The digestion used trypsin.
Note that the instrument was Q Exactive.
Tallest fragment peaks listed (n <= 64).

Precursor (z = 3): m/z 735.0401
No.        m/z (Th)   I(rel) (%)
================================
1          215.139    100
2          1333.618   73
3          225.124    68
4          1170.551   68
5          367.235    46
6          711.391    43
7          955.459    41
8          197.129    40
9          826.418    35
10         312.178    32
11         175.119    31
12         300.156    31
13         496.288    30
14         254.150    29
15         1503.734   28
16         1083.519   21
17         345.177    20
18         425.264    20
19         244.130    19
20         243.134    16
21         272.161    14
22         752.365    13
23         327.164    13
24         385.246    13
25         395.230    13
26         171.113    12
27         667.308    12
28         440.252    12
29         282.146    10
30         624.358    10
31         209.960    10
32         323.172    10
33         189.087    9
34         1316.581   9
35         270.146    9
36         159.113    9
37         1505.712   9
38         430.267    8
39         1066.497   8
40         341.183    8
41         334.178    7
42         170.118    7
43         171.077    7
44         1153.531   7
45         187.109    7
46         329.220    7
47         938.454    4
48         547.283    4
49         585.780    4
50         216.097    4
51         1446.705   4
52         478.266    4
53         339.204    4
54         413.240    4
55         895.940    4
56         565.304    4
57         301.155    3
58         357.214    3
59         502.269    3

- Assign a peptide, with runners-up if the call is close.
  ELGITSVGIYSQEDSQALHR, probability 99%

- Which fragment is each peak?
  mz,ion
159.11,internal SV-28
171.08,internal TS-18
171.11,internal LG
175.12,y1
187.11,internal SV
189.09,internal TS
215.14,a2
216.10,internal SQ
225.12,b2-18
243.13,b2
244.13,internal SVG
272.16,a3
282.15,b3-18
300.16,b3
312.18,y2
334.18,internal GIY
345.18,internal TSVG
357.21,internal SVGI
385.25,a4
395.23,b4-18
413.24,b4
425.26,y3
585.78,y10^2
624.36,y5
667.31,y11^2
711.39,y6
752.37,y13^2
826.42,y7
895.94,y16^2
955.46,y8
1066.50,y9-17
1083.52,y9
1153.53,y10-17
1170.55,y10
1316.58,y11-17
1333.62,y11
1446.71,y12
1503.73,y13

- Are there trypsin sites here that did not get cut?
  Missed cleavages: none.

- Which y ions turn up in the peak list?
  y1, y2, y3, y5, y6, y7, y8, y9, y10, y11, y12, y13 and y16.